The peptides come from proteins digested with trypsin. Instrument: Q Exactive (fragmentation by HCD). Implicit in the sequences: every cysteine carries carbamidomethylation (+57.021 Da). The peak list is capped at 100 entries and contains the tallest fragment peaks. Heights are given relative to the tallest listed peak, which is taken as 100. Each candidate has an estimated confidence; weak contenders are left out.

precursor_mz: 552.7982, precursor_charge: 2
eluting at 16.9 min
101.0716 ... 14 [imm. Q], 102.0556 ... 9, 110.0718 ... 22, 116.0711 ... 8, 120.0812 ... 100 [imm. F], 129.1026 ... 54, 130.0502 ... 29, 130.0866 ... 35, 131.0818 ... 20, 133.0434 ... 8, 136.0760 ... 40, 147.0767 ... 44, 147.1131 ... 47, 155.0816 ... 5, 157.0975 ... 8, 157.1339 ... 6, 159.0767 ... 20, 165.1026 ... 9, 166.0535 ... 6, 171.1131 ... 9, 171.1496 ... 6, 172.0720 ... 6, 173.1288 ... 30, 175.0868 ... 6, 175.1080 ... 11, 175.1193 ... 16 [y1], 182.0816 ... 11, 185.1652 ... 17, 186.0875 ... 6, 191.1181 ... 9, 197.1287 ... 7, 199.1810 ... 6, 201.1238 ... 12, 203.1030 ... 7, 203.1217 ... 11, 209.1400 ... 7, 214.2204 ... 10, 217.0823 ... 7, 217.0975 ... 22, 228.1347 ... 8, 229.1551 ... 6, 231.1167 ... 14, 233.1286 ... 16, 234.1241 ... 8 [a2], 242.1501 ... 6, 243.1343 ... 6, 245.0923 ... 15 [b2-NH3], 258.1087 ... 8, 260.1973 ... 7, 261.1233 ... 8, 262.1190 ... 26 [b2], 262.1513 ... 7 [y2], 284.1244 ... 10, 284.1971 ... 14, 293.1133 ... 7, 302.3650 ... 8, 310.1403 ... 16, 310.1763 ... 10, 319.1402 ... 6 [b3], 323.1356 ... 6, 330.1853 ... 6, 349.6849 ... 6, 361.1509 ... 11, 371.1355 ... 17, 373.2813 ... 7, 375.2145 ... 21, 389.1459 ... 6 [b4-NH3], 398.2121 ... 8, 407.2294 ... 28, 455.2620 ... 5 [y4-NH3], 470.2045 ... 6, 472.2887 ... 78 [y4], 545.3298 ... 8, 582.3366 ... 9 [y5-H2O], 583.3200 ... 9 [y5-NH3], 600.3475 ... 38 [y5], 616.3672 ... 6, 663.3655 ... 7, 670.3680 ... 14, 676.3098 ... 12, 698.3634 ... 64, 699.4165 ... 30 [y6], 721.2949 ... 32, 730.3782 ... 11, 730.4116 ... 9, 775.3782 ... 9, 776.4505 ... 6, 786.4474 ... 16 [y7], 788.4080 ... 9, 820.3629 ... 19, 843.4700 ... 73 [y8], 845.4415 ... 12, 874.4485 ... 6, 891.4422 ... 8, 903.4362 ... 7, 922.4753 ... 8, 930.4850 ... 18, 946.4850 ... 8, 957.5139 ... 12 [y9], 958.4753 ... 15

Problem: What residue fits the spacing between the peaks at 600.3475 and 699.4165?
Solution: The gap is 99.0690, which matches valine (V), residue mass 99.0684.

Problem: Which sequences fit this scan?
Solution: FNGSVQPISR
P(correct): 90%

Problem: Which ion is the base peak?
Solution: The identity of the m/z 120.0812 peak is imm. F: the immonium ion of phenylalanine.

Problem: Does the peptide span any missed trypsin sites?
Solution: The peptide contains none.